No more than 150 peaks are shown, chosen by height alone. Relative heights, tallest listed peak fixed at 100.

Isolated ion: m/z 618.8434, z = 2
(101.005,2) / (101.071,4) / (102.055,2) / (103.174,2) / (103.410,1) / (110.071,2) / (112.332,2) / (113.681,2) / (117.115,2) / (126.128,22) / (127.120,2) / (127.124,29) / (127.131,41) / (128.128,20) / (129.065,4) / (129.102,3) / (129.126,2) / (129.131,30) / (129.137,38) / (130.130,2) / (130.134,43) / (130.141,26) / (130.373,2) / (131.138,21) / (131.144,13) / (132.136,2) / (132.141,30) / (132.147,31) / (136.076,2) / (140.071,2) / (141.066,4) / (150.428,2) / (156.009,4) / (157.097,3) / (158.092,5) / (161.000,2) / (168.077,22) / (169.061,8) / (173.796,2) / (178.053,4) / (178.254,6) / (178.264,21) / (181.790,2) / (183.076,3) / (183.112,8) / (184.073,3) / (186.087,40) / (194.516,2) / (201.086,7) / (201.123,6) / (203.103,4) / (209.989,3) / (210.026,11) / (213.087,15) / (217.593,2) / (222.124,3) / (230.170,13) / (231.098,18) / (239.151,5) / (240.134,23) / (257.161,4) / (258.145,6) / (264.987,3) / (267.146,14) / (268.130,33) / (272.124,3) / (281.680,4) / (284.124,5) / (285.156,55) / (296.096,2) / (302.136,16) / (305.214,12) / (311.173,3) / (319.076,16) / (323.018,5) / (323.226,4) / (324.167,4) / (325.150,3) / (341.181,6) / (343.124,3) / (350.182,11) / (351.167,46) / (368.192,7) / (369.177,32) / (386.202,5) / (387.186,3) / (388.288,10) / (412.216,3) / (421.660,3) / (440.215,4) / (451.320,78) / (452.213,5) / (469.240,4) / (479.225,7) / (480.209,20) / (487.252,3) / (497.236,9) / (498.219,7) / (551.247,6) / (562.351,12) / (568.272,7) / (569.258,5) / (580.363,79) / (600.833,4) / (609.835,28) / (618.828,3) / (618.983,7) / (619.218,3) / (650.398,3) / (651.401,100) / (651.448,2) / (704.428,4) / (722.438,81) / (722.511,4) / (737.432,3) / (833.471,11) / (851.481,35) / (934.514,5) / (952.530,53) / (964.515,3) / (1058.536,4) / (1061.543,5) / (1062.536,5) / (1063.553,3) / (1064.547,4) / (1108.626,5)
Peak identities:
* 451.320 = y1
* 580.363 = y2
* 651.401 = y3
* 722.438 = y4
* 851.481 = y5
* 952.530 = y6
* 1108.626 = y8
* 186.087 = b2
* 285.156 = b3
* 386.202 = b4
* 562.351 = y2-H2O
* 704.428 = y4-H2O
* 833.471 = y5-H2O
* 934.514 = y6-H2O
* 168.077 = b2-H2O
* 169.061 = b2-NH3
* 267.146 = b3-H2O
* 268.130 = b3-NH3
* 368.192 = b4-H2O
* 369.177 = b4-NH3
* 497.236 = b5-H2O
* 498.219 = b5-NH3
* 568.272 = b6-H2O
* 569.258 = b6-NH3
* 101.071 = a1
* 158.092 = a2
* 257.161 = a3
* 609.835 = p-H2O(2+)
* 129.102 = int GV-CO
* 157.097 = int GV
* 183.076 = int EA-H2O
* 183.112 = int VT-H2O
* 201.086 = int EA
* 201.123 = int VT
* 203.103 = int TE-CO
* 213.087 = int TE-H2O
* 231.098 = int TE
* 240.134 = int GVT-H2O
* 258.145 = int GVT
* 272.124 = int EAA
* 284.124 = int TEA-H2O
* 302.136 = int TEA
* 387.186 = int GVTE
* 102.055 = imm E
* 305.214 = tag ion
* 126.128 = reporter
* 127.120 = reporter
* 127.124 = reporter
* 127.131 = reporter
* 128.128 = reporter
* 129.126 = reporter
* 129.131 = reporter
* 129.137 = reporter
* 130.130 = reporter
* 130.134 = reporter
* 130.141 = reporter
* 131.138 = reporter
* 131.144 = reporter
* 132.136 = reporter
* 132.141 = reporter
* 132.147 = reporter
Assignment: QGVTEAAEK(+304.21), 99%
Theoretical neutral mass: 1235.6682 Da
Error: +3.3 ppm
Intensity explained: 79%
Cleavages seen: 8 of 8
Measured neutral mass: 1235.672 Da
Order not fixed by the main ion series: none

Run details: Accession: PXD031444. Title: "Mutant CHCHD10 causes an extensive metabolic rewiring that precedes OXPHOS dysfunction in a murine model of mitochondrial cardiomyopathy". This one is from Mus musculus. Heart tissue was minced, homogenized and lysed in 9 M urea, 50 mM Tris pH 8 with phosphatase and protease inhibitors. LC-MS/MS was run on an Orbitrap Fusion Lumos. Digestion protease: trypsin. MS/MS on Orbitrap Fusion Lumos, fragmentation by HCD.